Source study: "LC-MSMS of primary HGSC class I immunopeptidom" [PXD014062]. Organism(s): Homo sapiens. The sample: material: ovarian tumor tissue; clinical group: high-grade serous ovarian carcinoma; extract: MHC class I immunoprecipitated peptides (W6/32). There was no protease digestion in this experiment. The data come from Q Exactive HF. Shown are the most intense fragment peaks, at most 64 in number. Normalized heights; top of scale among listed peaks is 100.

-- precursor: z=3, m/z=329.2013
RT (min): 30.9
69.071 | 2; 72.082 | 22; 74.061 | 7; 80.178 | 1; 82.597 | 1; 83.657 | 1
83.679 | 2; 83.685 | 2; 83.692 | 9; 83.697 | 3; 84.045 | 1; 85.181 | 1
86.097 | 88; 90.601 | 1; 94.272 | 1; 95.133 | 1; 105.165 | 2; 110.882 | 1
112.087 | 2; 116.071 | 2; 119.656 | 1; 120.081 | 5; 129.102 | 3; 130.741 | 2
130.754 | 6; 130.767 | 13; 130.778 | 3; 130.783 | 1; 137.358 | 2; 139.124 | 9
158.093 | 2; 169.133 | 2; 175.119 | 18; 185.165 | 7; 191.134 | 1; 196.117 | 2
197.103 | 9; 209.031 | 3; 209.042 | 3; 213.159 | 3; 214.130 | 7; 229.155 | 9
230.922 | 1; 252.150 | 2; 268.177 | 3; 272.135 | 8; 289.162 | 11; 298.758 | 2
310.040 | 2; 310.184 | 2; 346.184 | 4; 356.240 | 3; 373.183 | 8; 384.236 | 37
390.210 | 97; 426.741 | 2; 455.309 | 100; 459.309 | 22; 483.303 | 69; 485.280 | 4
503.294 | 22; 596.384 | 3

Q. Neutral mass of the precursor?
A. With 1.00728 as the proton mass, (m/z − 1.00728) × 3 = 984.582 Da.

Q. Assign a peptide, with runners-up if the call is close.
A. GRIGVITNR, probability 0.99

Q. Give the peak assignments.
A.
- 175.119: y(1)
- 289.162: y(2)
- 390.210: y(3)
- 503.294: y(4)
- 252.150: y(4)++
- 214.130: b(2)
- 384.236: b(4)
- 483.303: b(5)
- 596.384: b(6)
- 158.093: y(1)-NH3
- 272.135: y(2)-NH3
- 373.183: y(3)-NH3
- 485.280: y(4)-H2O
- 196.117: b(2)-H2O
- 197.103: b(2)-NH3
- 310.184: b(3)-NH3
- 356.240: a(4)
- 455.309: a(5)
- 185.165: internal-VI-CO
- 213.159: internal-VI
- 72.082: Imm-V
- 74.061: Imm-T
- 86.097: Imm-L/I
- 112.087: Imm-R-NH3